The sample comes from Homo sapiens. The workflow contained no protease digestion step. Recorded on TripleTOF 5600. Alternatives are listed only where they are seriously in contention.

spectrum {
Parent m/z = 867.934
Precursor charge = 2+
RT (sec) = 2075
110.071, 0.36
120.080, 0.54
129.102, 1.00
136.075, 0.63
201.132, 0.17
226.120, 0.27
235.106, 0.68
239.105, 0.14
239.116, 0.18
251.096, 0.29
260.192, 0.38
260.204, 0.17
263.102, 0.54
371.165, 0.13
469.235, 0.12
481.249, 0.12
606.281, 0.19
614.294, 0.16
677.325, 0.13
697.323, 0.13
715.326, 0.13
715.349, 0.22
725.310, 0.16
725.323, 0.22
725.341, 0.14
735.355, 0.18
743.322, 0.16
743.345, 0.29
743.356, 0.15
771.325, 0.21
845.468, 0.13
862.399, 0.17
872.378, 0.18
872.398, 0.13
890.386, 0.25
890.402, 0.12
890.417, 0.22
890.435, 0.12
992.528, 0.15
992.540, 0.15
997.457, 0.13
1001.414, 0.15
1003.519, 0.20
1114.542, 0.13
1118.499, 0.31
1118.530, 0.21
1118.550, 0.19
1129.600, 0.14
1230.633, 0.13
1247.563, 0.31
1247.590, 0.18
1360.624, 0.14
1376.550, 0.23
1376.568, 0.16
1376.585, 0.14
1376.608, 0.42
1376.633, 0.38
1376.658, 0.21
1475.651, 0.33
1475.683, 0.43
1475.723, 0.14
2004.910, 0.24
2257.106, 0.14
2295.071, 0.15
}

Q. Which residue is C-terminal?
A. It is leucine or isoleucine (L/I).

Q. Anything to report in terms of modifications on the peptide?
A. No, none.

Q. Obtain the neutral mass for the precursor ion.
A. The value is 1733.853 Da, the product of (m/z − 1.00728) and 2.

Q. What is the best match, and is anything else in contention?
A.
  DFLETHFLDEEVKL, probability 99%

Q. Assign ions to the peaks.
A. 260.19 [y2]; 845.47 [y7]; 992.53 [y8]; 1129.60 [y9]; 1230.63 [y10]; 263.10 [b2]; 606.28 [b5]; 743.35 [b6]; 890.40 [b7]; 1003.52 [b8]; 1118.53 [b9]; 1247.56 [b10]; 1376.61 [b11]; 1475.68 [b12]; 715.35 [y6-NH3]; 725.32 [b6-H2O]; 872.40 [b7-H2O]; 235.11 [a2]; 481.25 [LETH internal]; 110.07 [imm(H)]; 120.08 [imm(F)]

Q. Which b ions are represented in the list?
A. b2, b5, b6, b7, b8, b9, b10, b11 and b12.